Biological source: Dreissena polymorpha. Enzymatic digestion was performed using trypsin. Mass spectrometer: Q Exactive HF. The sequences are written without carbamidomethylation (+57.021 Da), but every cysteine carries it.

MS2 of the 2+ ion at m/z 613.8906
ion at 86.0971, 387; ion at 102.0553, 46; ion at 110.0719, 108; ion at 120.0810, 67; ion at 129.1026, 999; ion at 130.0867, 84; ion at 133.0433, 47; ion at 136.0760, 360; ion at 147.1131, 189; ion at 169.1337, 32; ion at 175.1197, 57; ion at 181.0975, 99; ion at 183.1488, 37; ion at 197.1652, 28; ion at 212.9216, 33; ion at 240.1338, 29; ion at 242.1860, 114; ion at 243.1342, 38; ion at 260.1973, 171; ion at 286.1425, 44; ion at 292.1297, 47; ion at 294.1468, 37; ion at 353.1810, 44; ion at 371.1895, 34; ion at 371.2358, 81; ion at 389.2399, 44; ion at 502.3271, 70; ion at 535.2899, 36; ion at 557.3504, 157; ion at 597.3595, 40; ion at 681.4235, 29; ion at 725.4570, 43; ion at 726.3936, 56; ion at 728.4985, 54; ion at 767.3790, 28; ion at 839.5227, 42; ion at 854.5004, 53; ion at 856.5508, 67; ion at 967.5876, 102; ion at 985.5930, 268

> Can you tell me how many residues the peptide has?
10 residues in total.

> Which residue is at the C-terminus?
Lysine (K).

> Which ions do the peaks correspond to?
mz,ion
129.1026,y1-H2O
86.0971,immonium L/I
985.5930,y8
147.1131,y1
260.1973,y2
557.3504,y9(2+)
242.1860,b2
967.5876,b8
130.0867,y1-NH3
371.2358,b3
502.3271,y4
856.5508,y7
728.4985,y6
102.0553,immonium E
389.2399,y3
725.4570,b6
839.5227,y7-NH3
243.1342,int(LE)

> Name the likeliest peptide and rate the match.
IKEQLLLEIK (0.99)

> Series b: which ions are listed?
b2, b3, b6 and b8.

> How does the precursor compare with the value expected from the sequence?
Error +1.7 ppm vs. calculated m/z 613.8896.